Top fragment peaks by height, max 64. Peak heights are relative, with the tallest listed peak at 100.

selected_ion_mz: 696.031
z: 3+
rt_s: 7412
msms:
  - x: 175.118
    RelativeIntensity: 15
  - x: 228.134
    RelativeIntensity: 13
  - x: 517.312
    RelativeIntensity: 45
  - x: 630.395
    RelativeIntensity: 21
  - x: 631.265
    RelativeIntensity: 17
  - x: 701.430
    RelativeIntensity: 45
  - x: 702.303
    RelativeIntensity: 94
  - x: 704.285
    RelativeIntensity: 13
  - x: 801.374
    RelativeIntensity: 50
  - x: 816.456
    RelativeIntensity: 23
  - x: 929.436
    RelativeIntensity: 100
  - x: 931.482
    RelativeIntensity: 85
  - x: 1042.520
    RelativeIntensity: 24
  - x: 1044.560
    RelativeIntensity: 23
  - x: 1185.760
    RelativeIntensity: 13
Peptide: RTDEEAVQLLDDALTQLR
P(correct): 0.99
Modified residues: none
Chemical formula: C87H148N26O33
Backbone bonds with an ion: 11 of 17
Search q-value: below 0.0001
Ion assignments: y1 at 175.118 | internal-VQ at 228.134 | y4 at 517.312 | y5 at 630.395 | b5 at 631.265 | y6 at 701.430 | b6 at 702.303 | b7 at 801.374 | y7 at 816.456 | b8 at 929.436 | y8 at 931.482 | b9 at 1042.520 | y9 at 1044.560

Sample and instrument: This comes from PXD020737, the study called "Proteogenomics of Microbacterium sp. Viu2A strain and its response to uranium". The sample comes from Microbacterium sp. Experimental condition: strain: Viu2A. Cleaved with trypsin. For these measurements the instrument was Q Exactive HF.